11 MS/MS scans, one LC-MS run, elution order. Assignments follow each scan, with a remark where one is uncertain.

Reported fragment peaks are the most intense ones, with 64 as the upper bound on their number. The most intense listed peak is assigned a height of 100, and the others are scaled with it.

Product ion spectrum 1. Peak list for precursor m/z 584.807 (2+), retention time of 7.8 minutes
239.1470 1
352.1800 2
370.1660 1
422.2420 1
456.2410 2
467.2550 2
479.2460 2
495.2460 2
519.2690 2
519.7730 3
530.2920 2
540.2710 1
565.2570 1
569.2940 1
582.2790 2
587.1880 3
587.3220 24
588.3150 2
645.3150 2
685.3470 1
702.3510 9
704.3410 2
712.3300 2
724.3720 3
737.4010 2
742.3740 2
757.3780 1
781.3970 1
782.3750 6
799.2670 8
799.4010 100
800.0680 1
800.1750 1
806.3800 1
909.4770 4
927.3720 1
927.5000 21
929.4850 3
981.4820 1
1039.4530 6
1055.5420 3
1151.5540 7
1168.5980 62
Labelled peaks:
* 530.29 = y6
* 587.32 = y7
* 702.35 = y8
* 799.40 = y9
* 927.50 = y10
* 1055.54 = y11
* 467.26 = b4
* 582.28 = b5
* 781.40 = y9-H2O
* 782.38 = y9-NH3
* 909.48 = y10-H2O
* 519.27 = y11-H2O²⁺
* 519.77 = y11-NH3²⁺
* 565.26 = b5-NH3
* 806.38 = b9-H2O
* 1168.60 = precursor
Best hit: [Acetyl]-AQKPDGGAGLRG [probable]
Chemical formula: C48H81N17O17
Bond coverage: 6 of 11
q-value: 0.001
From protein: Melanoma-associated antigen D1 (Maged1, Q9QYH6)
Location: 2-13

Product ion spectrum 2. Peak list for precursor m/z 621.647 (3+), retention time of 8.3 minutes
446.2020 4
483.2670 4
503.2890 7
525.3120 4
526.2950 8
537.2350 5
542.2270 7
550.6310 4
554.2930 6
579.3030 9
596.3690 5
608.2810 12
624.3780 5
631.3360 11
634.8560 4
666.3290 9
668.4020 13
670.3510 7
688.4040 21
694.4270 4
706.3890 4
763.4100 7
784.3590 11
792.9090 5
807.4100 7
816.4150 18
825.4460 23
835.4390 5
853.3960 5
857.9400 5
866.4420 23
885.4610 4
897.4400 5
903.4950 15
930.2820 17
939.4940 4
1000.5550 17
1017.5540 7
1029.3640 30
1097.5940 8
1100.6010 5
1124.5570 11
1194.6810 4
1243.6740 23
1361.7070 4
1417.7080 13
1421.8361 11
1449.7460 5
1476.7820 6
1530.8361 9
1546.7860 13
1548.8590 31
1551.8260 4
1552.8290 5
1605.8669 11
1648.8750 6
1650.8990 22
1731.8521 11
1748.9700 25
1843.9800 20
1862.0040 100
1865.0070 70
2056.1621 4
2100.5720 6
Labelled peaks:
* 542.23 = y4
* 784.36 = y6
* 897.44 = y7
* 1124.56 = y10
* 1417.71 = y13
* 1546.79 = y14
* 1731.85 = y16
* 866.44 = y16²⁺
* 446.20 = b4
* 853.40 = b9
* 1552.83 = b15
* 857.94 = y16-NH3²⁺
Best hit: MGKEGVHGGLINKKCYE [probable]
Chemical formula: C80H131N23O24S2
Bond coverage: 9 of 16
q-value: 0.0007
From protein: Profilin-1 (Pfn1, P62962)
Location: 114-130

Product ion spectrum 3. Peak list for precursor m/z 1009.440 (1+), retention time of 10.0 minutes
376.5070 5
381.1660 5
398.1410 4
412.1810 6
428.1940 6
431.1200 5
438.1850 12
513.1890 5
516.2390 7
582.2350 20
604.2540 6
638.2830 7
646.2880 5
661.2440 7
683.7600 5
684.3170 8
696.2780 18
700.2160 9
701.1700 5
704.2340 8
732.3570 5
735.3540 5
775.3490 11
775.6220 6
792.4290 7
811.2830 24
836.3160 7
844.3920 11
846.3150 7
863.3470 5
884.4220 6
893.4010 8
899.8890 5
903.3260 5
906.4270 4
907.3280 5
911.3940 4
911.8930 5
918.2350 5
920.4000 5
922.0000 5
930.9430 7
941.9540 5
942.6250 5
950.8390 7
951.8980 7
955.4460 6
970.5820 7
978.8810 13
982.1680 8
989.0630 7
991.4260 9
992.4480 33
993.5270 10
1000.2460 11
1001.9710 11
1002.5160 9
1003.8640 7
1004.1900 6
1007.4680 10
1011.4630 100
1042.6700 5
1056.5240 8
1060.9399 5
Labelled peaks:
* 381.17 = y3
* 438.19 = y4
* 582.24 = y6
* 696.28 = y7
* 863.35 = b9
* 846.32 = b9-NH3
* 991.43 = precursor-H2O
Best hit: VVDNGSGMCK [probable]
Chemical formula: C39H68N12O15S2
Bond coverage: 5 of 9
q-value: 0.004

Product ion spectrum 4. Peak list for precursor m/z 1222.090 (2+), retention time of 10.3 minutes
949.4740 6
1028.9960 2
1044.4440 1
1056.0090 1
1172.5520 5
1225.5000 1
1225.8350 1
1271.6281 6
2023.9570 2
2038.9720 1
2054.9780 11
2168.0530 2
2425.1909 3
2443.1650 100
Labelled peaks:
* 949.47 = y8
* 1271.63 = y11
* 2054.98 = y19
* 2168.05 = y20
* 1172.55 = b12
* 2443.17 = precursor
Best hit: SSTLPQTGGSQQPPQPQQAYSQK [uncertain]

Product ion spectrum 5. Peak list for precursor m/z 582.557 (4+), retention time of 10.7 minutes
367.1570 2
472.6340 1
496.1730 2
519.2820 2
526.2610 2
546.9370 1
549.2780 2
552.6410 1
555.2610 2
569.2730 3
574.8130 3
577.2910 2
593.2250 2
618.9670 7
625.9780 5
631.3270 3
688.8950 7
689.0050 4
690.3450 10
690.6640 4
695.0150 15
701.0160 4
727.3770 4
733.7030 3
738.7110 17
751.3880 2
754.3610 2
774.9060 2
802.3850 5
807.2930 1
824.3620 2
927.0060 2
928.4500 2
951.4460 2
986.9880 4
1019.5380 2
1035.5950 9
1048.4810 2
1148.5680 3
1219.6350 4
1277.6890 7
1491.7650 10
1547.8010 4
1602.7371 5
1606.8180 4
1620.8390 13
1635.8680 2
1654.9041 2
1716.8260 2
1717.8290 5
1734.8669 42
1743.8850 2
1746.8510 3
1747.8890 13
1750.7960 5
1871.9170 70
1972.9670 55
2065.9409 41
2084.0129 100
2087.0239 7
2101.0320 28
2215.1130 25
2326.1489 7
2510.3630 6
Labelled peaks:
* 1277.69 = y10
* 1491.77 = y12
* 1620.84 = y13
* 1734.87 = y14
* 1871.92 = y15
* 1972.97 = y16
* 986.99 = y16²⁺
* 2101.03 = y17
* 701.02 = y17³⁺
* 738.71 = y18³⁺
* 951.45 = b8
* 727.38 = b18³⁺
* 1717.83 = y14-NH3
* 2084.01 = y17-NH3
* 690.35 = b6-NH3
* 496.17 = int HNED
Best hit: LIQTHNEDVLEYKRRNGLE [secure]
Chemical formula: C100H163N31O33
Bond coverage: 10 of 18
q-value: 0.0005
From protein: NADH dehydrogenase [ubiquinone] 1 subunit C1, mitochondrial (Ndufc1, Q9CQY9)
Location: 58-76

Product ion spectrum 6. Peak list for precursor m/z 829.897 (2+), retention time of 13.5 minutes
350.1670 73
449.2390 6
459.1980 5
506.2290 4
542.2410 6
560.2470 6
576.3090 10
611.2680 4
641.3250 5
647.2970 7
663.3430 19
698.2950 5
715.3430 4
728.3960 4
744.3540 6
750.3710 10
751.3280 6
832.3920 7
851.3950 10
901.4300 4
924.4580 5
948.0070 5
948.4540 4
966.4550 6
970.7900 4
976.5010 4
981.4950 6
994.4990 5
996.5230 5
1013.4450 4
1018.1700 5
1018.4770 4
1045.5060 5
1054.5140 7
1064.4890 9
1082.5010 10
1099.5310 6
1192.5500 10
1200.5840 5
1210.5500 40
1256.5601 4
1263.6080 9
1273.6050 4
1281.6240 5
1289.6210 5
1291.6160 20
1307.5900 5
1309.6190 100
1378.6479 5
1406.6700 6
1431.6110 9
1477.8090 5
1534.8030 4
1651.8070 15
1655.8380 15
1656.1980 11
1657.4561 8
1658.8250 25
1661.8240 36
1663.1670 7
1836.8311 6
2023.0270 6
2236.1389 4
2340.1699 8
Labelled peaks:
* 350.17 = y3
* 449.24 = y4
* 1099.53 = y10
* 1200.58 = y11
* 459.20 = b4
* 560.25 = b5
* 647.30 = b6
* 1082.50 = b10
* 1210.55 = b11
* 1309.62 = b12
* 1406.67 = b13
* 994.50 = y9-H2O
* 542.24 = b5-H2O
* 901.43 = b9-H2O
* 1064.49 = b10-H2O
* 1192.55 = b11-H2O
* 1291.62 = b12-H2O
* 1281.62 = a12
Best hit: ETLDTSSKGYQVPAY [secure]
Chemical formula: C73H111N17O27
Bond coverage: 7 of 14
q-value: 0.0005
From protein: Synaptogyrin-3 (Syngr3, Q8R191)
Location: 215-229

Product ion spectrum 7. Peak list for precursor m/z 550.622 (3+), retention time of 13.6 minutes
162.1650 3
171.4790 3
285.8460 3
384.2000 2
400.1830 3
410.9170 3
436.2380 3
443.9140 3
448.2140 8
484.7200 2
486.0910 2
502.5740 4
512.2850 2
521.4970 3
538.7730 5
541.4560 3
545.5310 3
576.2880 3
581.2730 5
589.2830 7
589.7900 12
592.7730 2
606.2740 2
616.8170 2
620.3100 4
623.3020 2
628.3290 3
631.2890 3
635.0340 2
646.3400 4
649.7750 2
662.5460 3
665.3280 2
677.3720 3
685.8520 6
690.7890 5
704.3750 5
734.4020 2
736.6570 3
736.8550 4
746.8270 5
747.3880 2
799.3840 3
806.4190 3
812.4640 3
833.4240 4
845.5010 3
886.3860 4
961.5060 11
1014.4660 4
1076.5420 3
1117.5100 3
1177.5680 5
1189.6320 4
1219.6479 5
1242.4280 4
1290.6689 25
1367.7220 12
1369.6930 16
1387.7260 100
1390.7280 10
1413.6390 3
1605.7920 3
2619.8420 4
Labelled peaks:
* 576.29 = y4
* 704.38 = y5
* 833.42 = y6
* 961.51 = y7
* 1076.54 = y8
* 538.77 = y8²⁺
* 1177.57 = y9
* 1290.67 = y10
* 1387.73 = y11
* 1369.69 = y11-H2O
* 685.85 = b11-H2O²⁺
Best hit: YVPLTDKEKQWSR [secure]
Chemical formula: C75H116N20O22
Bond coverage: 8 of 12
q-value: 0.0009
From protein: Protein-L-isoaspartate(D-aspartate) O-methyltransferase (Pcmt1, P23506)
Location: 213-225

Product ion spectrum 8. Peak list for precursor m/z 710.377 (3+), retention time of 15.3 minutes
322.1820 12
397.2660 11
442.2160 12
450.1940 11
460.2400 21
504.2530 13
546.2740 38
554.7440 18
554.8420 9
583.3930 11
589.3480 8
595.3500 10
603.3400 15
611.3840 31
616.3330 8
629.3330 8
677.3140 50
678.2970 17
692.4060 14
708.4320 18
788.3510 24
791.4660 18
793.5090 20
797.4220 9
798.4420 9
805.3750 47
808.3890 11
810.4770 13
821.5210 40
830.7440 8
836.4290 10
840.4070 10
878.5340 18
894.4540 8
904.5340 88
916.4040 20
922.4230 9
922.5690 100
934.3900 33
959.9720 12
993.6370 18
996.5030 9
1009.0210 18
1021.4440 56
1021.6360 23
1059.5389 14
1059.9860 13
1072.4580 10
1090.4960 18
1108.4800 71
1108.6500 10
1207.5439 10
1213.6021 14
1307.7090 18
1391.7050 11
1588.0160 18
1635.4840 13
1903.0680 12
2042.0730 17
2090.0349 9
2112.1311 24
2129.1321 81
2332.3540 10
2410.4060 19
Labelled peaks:
* 322.18 = y2
* 546.27 = y4
* 677.31 = y5
* 805.38 = y6
* 1021.44 = y8
* 1108.48 = y9
* 554.74 = y9²⁺
* 1207.54 = y10
* 611.38 = b5
* 708.43 = b6
* 821.52 = b7
* 922.57 = b8
* 1021.64 = b9
* 554.84 = b10²⁺
* 442.22 = y3-NH3
* 788.35 = y6-NH3
* 916.40 = y7-H2O
* 589.35 = b11-H2O²⁺
* 1307.71 = b12-NH3
* 583.39 = a5
* 993.64 = a9
Best hit: IVLREPITVSSEQMSHFR [secure]
Chemical formula: C93H153N27O28S
Bond coverage: 10 of 17
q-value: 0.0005
From protein: Carbonic anhydrase 2 (Ca2, P00920)
Location: 209-226

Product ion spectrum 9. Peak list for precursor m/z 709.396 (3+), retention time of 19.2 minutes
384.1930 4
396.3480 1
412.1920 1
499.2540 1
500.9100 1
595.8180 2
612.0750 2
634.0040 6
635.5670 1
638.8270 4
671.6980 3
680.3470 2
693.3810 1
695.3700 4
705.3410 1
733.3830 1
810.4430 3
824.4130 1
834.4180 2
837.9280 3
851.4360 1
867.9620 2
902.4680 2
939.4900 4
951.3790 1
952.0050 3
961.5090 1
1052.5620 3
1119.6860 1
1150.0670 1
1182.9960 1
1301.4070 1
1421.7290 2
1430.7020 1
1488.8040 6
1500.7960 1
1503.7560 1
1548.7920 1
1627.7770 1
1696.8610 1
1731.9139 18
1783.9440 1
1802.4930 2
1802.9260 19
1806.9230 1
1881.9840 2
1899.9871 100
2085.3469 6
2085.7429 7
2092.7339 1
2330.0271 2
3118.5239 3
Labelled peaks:
* 810.44 = y6
* 939.49 = y7
* 1052.56 = y8
* 638.83 = y10²⁺
* 695.37 = y11²⁺
* 1488.80 = y12
* 837.93 = y13²⁺
* 1731.91 = y14
* 1802.93 = y15
* 1899.99 = y16
* 634.00 = y16³⁺
* 671.70 = y17³⁺
* 1881.98 = y16-H2O
* 693.38 = b13-H2O²⁺
* 1548.79 = b14-H2O
* 412.19 = int PAGW
Best hit: LLPAGWVLSHLESYKKRE [secure]
Chemical formula: C99H156N26O26
Bond coverage: 11 of 17
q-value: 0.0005
From protein: Cytochrome c oxidase subunit 8A, mitochondrial (Cox8a, Q64445)
Location: 52-69

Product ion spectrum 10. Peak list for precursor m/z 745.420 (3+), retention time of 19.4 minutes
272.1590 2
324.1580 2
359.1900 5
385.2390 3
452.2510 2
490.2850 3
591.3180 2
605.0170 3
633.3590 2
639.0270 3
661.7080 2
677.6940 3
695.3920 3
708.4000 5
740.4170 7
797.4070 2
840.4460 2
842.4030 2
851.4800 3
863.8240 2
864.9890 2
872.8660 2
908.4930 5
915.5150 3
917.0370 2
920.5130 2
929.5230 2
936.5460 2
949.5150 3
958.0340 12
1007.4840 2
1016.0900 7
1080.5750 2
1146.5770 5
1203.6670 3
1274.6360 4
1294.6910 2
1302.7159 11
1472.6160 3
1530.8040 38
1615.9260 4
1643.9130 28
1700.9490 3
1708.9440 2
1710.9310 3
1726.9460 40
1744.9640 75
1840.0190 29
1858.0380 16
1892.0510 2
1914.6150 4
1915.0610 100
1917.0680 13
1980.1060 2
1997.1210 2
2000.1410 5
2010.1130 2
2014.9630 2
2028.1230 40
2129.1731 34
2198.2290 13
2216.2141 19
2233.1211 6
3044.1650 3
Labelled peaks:
* 490.29 = y5
* 324.16 = b3
* 452.25 = b4
* 1203.67 = b11
* 1302.72 = b12
* 708.40 = b13²⁺
* 1530.80 = b14
* 1643.91 = b15
* 1744.96 = b16
* 1858.04 = b17
* 929.52 = b17²⁺
* 1915.06 = b18
* 958.03 = b18²⁺
* 2028.12 = b19
* 2129.17 = b20
* 359.19 = y4-H2O
* 1980.11 = y19-H2O
* 1726.95 = b16-H2O
* 1840.02 = b17-H2O
* 920.51 = b17-H2O²⁺
* 949.52 = b18-NH3²⁺
* 2010.11 = b19-H2O
* 2000.14 = a19
* 272.16 = int TIG
* 385.24 = int ITIG
Best hit: VHSKPAREQLGVLDITIGLTS [probable]
Chemical formula: C98H168N28O31
Bond coverage: 12 of 20
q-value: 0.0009
From protein: Cytochrome c oxidase subunit 8A, mitochondrial (Cox8a, Q64445)
Location: 26-46

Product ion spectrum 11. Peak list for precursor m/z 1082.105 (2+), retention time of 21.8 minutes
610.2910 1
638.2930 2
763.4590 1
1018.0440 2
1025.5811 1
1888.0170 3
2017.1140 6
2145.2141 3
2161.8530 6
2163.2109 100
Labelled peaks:
* 763.46 = y12²⁺
* 638.29 = b7
* 2017.11 = b18
* 2163.21 = precursor
Best hit: FGSGFAAPFFIVRHQLLKK [uncertain]

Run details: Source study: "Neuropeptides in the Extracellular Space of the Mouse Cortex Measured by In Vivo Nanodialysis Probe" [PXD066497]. Taxonomy: Mus musculus. The peptides were not produced by a protease digestion step. Source instrument: timsTOF Pro.